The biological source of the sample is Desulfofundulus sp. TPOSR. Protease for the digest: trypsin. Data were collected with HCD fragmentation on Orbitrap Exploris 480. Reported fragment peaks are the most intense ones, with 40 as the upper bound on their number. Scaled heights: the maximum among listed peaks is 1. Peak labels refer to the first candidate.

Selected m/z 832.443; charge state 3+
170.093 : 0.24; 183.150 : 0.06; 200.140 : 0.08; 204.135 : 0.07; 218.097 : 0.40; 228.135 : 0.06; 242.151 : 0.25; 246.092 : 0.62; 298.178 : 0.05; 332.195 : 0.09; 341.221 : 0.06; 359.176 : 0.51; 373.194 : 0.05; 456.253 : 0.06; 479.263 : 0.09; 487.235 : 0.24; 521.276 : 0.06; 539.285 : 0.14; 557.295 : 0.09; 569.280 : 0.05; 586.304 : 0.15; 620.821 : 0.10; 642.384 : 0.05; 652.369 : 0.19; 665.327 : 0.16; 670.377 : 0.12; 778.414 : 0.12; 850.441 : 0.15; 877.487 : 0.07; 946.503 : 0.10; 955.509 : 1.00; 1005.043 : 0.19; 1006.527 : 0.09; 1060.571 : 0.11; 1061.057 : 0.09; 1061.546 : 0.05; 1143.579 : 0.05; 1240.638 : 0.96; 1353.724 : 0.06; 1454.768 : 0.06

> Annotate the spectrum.
- y2 +GK, 204.135
- y4 +GA, 332.195
- y5 +F, 479.263
- y7 +GE, 665.327
- y8 +I, 778.414
- y9 +V, 877.487
- y10 +E, 1006.527
- y11 +H, 1143.579
- y12 +P, 1240.638
- y12²⁺, 620.821
- y13 +I, 1353.724
- y14 +T, 1454.768
- y17²⁺ +SGT, 850.441
- y19²⁺ +PL, 955.509
- y20²⁺ +V, 1005.043
- b2 +NM, 246.092
- b3 +I, 359.176
- b4 +Q, 487.235
- b5 +V, 586.304
- y19-H2O²⁺, 946.503
- b5-NH3, 569.280
- a2, 218.097
- int. QV-CO, 200.140
- int. QV, 228.135
- int. IQ, 242.151
- int. PLS, 298.178
- int. IQV, 341.221
- int. MIQ, 373.194
- int. PLSGTT, 557.295

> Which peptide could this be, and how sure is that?
#1 NMIQVPLSGTTIPHEVIGEFGAGK [99%]

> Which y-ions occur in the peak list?
y2, y4, y5, y7, y8, y9, y10, y11, y12, y13, y14, y17, y19 and y20.

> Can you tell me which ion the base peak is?
m/z 955.509 = y19²⁺; the last 19 residues (PLSGTTIPHEVIGEFGAGK), charge 2+.

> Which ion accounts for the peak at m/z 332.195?
m/z 332.195 is labelled y4, which refers to the last 4 residues (GAGK), charge 1+.